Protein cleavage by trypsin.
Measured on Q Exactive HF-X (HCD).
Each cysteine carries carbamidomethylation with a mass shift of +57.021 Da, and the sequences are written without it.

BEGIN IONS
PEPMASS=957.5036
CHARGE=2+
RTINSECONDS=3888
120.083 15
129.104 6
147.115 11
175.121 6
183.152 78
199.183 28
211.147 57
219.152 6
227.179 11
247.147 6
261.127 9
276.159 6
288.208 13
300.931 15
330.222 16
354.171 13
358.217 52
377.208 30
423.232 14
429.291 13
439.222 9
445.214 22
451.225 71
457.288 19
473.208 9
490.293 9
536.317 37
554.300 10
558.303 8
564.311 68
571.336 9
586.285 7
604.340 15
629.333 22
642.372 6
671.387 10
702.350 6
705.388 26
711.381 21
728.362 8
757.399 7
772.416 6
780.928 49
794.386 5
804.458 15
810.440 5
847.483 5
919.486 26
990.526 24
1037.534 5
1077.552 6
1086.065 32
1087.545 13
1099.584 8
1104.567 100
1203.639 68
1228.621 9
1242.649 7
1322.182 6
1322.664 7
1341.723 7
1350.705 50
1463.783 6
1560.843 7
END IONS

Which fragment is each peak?
147.115 (y1), 276.159 (y2), 377.208 (y3), 490.293 (y4), 604.340 (y5), 705.388 (y6), 804.458 (y7), 919.486 (y8), 990.526 (y9), 1104.567 (y10), 1203.639 (y11), 1350.705 (y12), 1463.783 (y13), 1560.843 (y14), 780.928 (y14++), 354.171 (b3), 451.225 (b4), 564.311 (b5), 711.381 (b6), 129.104 (y1-H2O), 1087.545 (y10-NH3), 772.416 (y14-NH3++), 423.232 (a4), 536.317 (a5), 183.152 (int(IP-CO)), 211.147 (int(IP)), 219.152 (int(FV-CO)), 247.147 (int(FV)), 358.217 (int(PLF)), 457.288 (int(PLFV)), 642.372 (int(PLFVNA)), 120.083 (F immonium)

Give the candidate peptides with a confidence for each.
[Gln->pyro-Glu]-QEIPLFVNADVTNITEK [0.90]

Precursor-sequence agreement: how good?
Taking 957.4964 as the calculated m/z, the error equals +7.5 ppm.